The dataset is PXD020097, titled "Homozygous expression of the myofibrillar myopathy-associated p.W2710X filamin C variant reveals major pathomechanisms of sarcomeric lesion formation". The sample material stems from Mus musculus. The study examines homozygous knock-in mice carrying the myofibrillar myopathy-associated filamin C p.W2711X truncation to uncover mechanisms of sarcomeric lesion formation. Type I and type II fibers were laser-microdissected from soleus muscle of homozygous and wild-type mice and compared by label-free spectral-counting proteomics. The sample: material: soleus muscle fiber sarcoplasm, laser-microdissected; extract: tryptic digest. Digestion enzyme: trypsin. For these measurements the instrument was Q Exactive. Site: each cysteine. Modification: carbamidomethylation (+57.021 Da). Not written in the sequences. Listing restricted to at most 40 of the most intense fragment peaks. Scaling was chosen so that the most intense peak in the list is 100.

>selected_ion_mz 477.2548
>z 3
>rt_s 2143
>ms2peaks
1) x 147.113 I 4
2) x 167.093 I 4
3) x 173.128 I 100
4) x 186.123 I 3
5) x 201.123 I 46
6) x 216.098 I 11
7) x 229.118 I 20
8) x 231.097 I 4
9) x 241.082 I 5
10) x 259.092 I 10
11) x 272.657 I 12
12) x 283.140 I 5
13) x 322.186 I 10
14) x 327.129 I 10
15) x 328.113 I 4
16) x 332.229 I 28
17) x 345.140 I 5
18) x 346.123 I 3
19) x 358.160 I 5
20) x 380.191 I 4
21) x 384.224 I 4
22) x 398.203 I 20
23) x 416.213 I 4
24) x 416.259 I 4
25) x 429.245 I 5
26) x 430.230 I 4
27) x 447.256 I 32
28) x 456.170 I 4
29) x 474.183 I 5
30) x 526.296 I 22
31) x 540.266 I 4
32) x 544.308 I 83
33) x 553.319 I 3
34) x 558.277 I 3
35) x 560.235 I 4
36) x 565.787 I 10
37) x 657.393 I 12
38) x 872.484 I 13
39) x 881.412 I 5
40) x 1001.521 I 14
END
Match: SLVEESQLPDGKK
Certainty: 99%
Modifications: none
Formula: C61H104N16O23
Calculated mass: 1428.7460 Da
Mass error: -2.4 ppm
Intensity explained: 91%
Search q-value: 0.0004
Taxon: Mus musculus
Precursor neutral mass: 1428.743 Da
Order not fixed by the main ion series: S1-L2, S6-Q7, G11-K12
What each peak is:
- y1, 147.113
- y3, 332.229
- y4, 447.256
- y5, 544.308
- y5++, 272.657
- y6, 657.393
- y8, 872.484
- y9, 1001.521
- y10++, 565.787
- b2, 201.123
- b5, 558.277
- y4-H2O, 429.245
- y4-NH3, 430.230
- y5-H2O, 526.296
- y7-H2O++, 384.224
- b5-H2O, 540.266
- a2, 173.128
- internal-GK, 186.123
- internal-SQ, 216.098
- internal-VE, 229.118
- internal-EE-CO, 231.097
- internal-EE-H2O, 241.082
- internal-EE, 259.092
- internal-ESQ-H2O, 327.129
- internal-EES-H2O, 328.113
- internal-ESQ, 345.140
- internal-EES, 346.123
- internal-VEE, 358.160
- internal-PDGK, 398.203
- internal-EESQ, 474.183